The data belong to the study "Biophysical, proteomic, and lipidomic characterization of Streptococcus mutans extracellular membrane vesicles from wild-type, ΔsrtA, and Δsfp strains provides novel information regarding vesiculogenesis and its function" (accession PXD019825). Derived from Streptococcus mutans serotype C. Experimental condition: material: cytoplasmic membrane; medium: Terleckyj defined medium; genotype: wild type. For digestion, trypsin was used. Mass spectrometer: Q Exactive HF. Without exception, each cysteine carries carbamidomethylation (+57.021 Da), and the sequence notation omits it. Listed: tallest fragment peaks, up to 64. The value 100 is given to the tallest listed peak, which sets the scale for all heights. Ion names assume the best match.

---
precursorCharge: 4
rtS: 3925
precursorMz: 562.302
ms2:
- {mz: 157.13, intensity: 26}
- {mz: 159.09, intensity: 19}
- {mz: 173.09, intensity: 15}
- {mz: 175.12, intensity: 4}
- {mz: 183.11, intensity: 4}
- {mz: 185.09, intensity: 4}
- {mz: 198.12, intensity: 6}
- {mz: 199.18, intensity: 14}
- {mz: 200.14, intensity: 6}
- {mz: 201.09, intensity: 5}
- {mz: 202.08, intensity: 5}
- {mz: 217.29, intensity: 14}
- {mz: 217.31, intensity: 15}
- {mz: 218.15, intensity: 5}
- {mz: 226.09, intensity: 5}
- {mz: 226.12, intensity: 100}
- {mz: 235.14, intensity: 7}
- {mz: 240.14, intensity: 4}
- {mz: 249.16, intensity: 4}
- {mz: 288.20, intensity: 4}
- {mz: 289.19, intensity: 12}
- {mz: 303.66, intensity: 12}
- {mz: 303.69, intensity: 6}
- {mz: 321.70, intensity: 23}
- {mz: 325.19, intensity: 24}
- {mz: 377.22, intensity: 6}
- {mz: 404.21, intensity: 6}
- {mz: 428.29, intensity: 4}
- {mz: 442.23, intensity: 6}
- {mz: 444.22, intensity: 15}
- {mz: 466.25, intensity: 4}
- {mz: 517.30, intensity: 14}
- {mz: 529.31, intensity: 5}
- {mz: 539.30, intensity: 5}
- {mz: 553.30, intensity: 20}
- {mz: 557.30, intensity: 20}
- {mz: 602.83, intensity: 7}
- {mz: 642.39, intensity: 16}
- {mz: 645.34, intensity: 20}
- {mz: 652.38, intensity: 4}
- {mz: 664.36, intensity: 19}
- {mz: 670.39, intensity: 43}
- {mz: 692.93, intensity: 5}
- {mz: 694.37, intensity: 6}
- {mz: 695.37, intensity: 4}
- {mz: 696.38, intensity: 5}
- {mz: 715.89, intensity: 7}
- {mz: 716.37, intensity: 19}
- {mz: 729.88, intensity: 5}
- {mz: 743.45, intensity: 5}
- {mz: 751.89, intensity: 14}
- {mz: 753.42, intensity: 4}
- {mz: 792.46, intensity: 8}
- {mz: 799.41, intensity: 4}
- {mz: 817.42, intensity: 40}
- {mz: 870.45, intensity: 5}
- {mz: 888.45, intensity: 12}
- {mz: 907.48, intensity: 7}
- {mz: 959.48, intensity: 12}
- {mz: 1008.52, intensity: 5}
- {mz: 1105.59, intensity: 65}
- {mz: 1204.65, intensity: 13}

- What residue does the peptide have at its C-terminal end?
  That is lysine (K).

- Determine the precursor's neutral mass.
  2245.179 Da. Working: subtract the proton mass 1.00728 from the m/z, then multiply by 4.

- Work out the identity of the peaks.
  173.09: b(2); 198.12: PQ-28 internal; 200.14: y(2)-18; 218.15: y(2); 226.12: PQ internal; 289.19: y(3); 325.19: PQV internal; 404.21: y(4); 442.23: PTDK internal; 444.22: b(4); 517.30: y(5); 529.31: a(5); 539.30: b(5)-18; 553.30: y(10)(2+); 557.30: b(5); 602.83: y(11)(2+); 642.39: a(6); 652.38: b(6)-18; 664.36: y(6); 670.39: b(6); 753.42: b(7)-64; 792.46: y(7); 799.41: b(7)-18; 817.42: b(7); 907.48: y(8); 1008.52: y(9); 1105.59: y(10); 1204.65: y(11)

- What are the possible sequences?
  TADRLLM(+15.99)PQVPTDKFIDAAK
How sure: secure

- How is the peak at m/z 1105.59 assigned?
  Peak m/z 1105.59 -> y(10): the last 10 residues (PTDKFIDAAK), charge 1+.

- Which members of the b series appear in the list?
  b2, b4, b5, b6 and b7.

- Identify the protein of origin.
  Branched-chain-amino-acid aminotransferase (IGS65_002285, A0AAX1K3V3), residues 85 to 104.

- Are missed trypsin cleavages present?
  Uncut after R4 and K14; total 2.